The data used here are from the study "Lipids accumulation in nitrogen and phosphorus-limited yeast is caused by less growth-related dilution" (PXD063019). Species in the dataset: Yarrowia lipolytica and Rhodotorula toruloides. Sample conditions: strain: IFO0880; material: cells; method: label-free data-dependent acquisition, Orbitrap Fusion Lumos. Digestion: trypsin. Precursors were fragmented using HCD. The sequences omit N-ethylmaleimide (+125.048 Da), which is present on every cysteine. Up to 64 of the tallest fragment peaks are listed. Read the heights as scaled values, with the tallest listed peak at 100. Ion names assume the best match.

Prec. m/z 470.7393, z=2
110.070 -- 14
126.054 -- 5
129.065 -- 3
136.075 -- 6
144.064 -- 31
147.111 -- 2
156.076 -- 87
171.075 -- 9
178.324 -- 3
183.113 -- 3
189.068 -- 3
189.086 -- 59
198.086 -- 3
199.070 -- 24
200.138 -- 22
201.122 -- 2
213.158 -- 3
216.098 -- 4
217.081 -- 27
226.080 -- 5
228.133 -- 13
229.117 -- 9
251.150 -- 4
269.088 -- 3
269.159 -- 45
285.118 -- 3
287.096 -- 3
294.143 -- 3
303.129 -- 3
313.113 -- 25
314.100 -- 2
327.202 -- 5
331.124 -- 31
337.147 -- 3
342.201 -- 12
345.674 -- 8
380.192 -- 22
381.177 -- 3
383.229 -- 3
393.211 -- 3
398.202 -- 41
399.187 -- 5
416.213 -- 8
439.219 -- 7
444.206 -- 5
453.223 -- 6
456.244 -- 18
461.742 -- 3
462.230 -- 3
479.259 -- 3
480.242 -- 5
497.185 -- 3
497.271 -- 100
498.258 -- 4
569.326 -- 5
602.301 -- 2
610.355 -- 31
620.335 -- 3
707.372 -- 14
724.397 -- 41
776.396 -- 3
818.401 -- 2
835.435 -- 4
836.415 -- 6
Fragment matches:
156.076	y(1)+ +H
269.159	y(2)+ +I
398.202	y(3)+ +E
497.271	y(4)+ +V
610.355	y(5)+ +I
724.397	y(6)+ +N
217.081	b(2)+ +DT
331.124	b(3)+ +N
444.206	b(4)+ +I
251.150	y(2)-H2O+
380.192	y(3)-H2O+
479.259	y(4)-H2O+
707.372	y(6)-NH3+
199.070	b(2)-H2O+
313.113	b(3)-H2O+
314.100	b(3)-NH3+
189.086	a(2)+
303.129	a(3)+
416.213	a(4)+
462.230	precursor-NH3++
198.086	int. TN-H2O
200.138	int. NI-CO
201.122	int. VE-CO
213.158	int. IV
216.098	int. TN
228.133	int. NI
229.117	int. VE
327.202	int. NIV
342.201	int. IVE
456.244	int. NIVE
110.070	H immonium
Assignment: DTNIVEIH
Estimated confidence: 99%
Mods: none
Molecular formula: C40H65N11O15
Monoisotopic mass: 939.4662 Da
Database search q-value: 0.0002
Cleavage: one end was not made by the enzyme
Order not fixed by the main ion series: D1-T2